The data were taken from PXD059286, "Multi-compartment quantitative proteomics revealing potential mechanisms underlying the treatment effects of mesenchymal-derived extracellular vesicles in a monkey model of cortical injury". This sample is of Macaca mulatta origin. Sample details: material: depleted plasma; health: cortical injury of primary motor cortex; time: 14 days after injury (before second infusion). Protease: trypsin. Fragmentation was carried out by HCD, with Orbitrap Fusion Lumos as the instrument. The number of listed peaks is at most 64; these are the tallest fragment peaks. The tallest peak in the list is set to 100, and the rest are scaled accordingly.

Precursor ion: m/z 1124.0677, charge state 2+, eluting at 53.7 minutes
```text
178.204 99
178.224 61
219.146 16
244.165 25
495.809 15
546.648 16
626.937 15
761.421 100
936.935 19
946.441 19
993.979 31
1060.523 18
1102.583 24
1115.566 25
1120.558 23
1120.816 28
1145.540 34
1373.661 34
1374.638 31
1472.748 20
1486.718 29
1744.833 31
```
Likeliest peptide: KFVQGNTVEVSC(+57.02)HPGYSLPK
Confidence: fairly confident
Not ruled out: nothing close
Mods: carbamidomethylation on C12
Molecular formula: C100H155N27O30S
Matched intensity: 52%
Backbone bonds with an ion: 7 of 19
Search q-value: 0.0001
Measured neutral mass: 2246.121 Da
Ion assignments: 761.42 = y7, 1145.54 = y10, 1373.66 = y12, 993.98 = b18-17^2+, 1744.83 = y16, 1486.72 = b13, 1115.57 = precursor-17^2+, 244.17 = y2, 1102.58 = b10, 1472.75 = y13, 936.94 = y17^2+